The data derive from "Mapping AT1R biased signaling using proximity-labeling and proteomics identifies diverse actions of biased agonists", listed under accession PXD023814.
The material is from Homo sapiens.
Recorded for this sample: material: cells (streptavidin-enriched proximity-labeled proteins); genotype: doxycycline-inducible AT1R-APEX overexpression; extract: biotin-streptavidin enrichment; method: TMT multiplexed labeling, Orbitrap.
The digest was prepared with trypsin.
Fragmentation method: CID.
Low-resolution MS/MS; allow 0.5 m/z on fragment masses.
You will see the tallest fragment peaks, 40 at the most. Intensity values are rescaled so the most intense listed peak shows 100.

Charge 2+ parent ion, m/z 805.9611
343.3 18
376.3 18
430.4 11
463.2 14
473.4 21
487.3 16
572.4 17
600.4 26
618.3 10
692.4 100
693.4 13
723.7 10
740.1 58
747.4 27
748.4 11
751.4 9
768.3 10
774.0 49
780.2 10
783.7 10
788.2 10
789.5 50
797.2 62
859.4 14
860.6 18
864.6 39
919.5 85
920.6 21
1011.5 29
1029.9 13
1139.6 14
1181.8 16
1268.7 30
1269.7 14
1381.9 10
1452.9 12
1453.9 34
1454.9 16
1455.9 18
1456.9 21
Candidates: {"(+229.16)-LSGLFGDTQSK(+229.16)": 0.99}
Formula: C66[13C]8H121N15[15N]2O22
Theoretical neutral mass: 1609.9081 Da
Mass error: -0.3 ppm
Source protein: Semaphorin-6A (SEMA6A, Q9H2E6)
Location: 705-715
Protein's organism: Homo sapiens
Fragment ions: 692.4: y4, 919.5: b7, 797.2: prec-H2O++, 864.6: y6, 1268.7: y10, 1011.5: y7, 747.4: b5, 600.4: b4, 920.6: b7 13C, 376.3: y1, 343.3: b1, 572.4: a4, 487.3: b3, 1181.8: y9, 463.2: y2, 1269.7: y10 13C, 693.4: y4 13C, 430.4: b2, 748.4: b5 13C